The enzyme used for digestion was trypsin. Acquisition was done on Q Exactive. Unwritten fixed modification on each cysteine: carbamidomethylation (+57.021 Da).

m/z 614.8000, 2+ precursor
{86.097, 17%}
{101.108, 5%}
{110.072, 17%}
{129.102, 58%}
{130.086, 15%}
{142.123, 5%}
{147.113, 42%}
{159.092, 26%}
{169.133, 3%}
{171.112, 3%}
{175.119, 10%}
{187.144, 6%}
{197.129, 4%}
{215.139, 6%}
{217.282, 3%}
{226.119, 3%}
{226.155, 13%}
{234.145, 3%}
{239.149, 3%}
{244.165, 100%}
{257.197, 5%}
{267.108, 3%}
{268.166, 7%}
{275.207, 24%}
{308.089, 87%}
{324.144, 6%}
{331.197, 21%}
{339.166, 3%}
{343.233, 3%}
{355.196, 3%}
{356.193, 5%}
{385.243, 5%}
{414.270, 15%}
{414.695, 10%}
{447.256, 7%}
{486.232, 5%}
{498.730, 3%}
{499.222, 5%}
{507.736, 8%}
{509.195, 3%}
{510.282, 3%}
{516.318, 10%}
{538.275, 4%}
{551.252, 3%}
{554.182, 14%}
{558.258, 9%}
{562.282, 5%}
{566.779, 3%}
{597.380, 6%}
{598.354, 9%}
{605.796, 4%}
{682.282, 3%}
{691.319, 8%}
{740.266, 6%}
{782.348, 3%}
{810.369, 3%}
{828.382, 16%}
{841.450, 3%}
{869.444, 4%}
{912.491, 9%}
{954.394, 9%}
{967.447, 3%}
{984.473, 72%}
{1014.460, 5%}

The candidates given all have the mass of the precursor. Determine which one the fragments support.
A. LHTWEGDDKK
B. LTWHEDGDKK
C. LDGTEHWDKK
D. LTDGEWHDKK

B - LTWHEDGDKK.

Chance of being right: 0.99
Peak assignments: 147.11 y1; 275.21 y2; 447.26 y4; 562.28 y5; 691.32 y6; 828.38 y7; 414.70 y7++; 1014.46 y8; 507.74 y8++; 558.26 y9++; 215.14 b2; 538.28 b4; 782.35 b6; 954.39 b8; 129.10 y1-H2O; 130.09 y1-NH3; 257.20 y2-H2O; 810.37 y7-H2O; 498.73 y8-H2O++; 499.22 y8-NH3++; 197.13 b2-H2O; 187.14 a2; 510.28 a4; 605.80 prec-H2O++; 86.10 imm. L/I; 101.11 imm. K; 110.07 imm. H; 159.09 imm. W